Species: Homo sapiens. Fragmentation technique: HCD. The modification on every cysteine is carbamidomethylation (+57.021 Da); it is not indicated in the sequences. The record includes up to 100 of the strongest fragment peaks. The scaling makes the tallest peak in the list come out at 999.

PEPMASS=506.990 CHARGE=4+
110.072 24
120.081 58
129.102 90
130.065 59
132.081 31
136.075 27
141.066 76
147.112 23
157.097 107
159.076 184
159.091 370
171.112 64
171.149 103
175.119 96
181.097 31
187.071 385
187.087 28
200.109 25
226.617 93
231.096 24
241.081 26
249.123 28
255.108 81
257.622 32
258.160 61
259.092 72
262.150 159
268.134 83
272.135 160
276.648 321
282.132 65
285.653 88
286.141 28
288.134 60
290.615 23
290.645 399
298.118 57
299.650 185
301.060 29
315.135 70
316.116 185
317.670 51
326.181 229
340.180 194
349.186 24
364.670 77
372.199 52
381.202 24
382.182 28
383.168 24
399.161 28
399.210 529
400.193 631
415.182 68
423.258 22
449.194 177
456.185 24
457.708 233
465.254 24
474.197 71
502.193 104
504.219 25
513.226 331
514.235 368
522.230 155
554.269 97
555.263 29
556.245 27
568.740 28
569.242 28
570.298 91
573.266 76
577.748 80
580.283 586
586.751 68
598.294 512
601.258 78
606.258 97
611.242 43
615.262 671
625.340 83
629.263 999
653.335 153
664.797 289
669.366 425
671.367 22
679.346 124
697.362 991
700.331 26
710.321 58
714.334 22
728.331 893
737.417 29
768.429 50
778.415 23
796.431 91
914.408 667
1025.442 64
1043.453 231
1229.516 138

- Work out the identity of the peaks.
  175.119 y1 | 262.150 y2 | 399.210 y3 | 200.109 y3²⁺ | 514.235 y4 | 257.622 y4²⁺ | 629.263 y5 | 315.135 y5²⁺ | 728.331 y6 | 364.670 y6²⁺ | 914.408 y7 | 457.708 y7²⁺ | 1043.453 y8 | 522.230 y8²⁺ | 586.751 y9²⁺ | 1229.516 y10 | 615.262 y10²⁺ | 664.797 y11²⁺ | 714.334 y12²⁺ | 272.135 b2 | 400.193 b3 | 249.123 b4²⁺ | 598.294 b5 | 299.650 b5²⁺ | 697.362 b6 | 349.186 b6²⁺ | 796.431 b7 | 381.202 y3-H2O | 710.321 y6-H2O | 449.194 y7-NH3²⁺ | 1025.442 y8-H2O | 513.226 y8-H2O²⁺ | 577.748 y9-H2O²⁺ | 606.258 y10-H2O²⁺ | 255.108 b2-NH3 | 382.182 b3-H2O | 383.168 b3-NH3 | 580.283 b5-H2O | 290.645 b5-H2O²⁺ | 679.346 b6-H2O | 340.180 b6-H2O²⁺ | 778.415 b7-H2O | 372.199 a3 | 570.298 a5 | 669.366 a6 | 129.102 VG-CO internal | 157.097 VG internal | 159.076 GE-CO internal | 187.071 GE internal | 231.096 EE-CO internal | 241.081 EE-H2O internal | 259.092 EE internal | 286.141 VGE internal | 316.116 GEE internal | 415.182 VGEE internal | 502.193 GEEW internal | 110.072 Imm-H | 159.091 Imm-W

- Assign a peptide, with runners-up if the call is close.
  1. DRQPTVVGEEWVDDHSR | 0.99

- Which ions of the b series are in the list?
  b2, b3, b4, b5, b6 and b7.

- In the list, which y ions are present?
  y1, y2, y3, y4, y5, y6, y7, y8, y9, y10, y11 and y12.

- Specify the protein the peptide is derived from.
  Cornulin (CRNN, Q9UBG3), residues 432 to 448.